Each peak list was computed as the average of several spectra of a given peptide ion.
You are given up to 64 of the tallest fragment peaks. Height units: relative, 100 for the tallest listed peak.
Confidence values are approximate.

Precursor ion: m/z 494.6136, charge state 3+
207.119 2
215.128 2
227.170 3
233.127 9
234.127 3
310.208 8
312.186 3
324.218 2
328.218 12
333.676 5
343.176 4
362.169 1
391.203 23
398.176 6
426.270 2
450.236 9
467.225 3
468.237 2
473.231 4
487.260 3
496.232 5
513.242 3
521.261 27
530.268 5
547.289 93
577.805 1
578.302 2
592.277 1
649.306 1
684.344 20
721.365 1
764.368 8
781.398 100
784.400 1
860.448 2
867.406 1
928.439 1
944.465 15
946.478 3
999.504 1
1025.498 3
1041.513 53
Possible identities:
  IITIPYPHPAFGR	secure, 99%
Modified residues: none; Formula: C72H108N18O16; Matched intensity: 86%
Annotated peaks: [(450.236, "y4"), (547.289, "y5"), (684.344, "y6"), (781.398, "y7"), (391.203, "y7^2"), (944.465, "y8"), (1041.513, "y9"), (521.261, "y9^2"), (577.805, "y10^2"), (227.170, "b2"), (328.218, "b3"), (362.169, "y3-NH3"), (530.268, "y5-NH3"), (764.368, "y7-NH3"), (310.208, "b3-H2O"), (312.186, "int. TIP"), (398.176, "int. YPH"), (592.277, "int. PYPHP")]

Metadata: The sample originates from Zea mays. The experiment used CID for fragmentation.